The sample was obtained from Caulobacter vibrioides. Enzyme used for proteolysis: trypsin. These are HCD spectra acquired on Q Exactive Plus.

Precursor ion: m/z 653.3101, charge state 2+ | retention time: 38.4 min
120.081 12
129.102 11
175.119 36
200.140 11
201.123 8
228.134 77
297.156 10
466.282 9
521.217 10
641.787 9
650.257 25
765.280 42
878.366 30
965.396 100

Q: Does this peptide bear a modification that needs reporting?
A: Yes; carbamidomethylation on C10.

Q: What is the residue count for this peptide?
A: Length: 12 residues.

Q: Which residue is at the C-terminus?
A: Arginine (R)

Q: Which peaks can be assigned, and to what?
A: y1 at 175.119 | y4 at 521.217 | y5 at 650.257 | y6 at 765.280 | y7 at 878.366 | y8 at 965.396 | b3 at 228.134 | a3 at 200.140 | internal LS at 201.123

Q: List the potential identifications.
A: GGLLSLDEAC[+57.0215]DR - 0.99

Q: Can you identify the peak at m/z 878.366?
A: m/z 878.366 is assigned as y7, that is, the last 7 residues (LDEACDR), charge 1+.

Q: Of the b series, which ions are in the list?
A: b3.

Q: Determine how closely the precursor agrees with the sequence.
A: The m/z should be 653.3088 in theory, so the error is +2.0 ppm.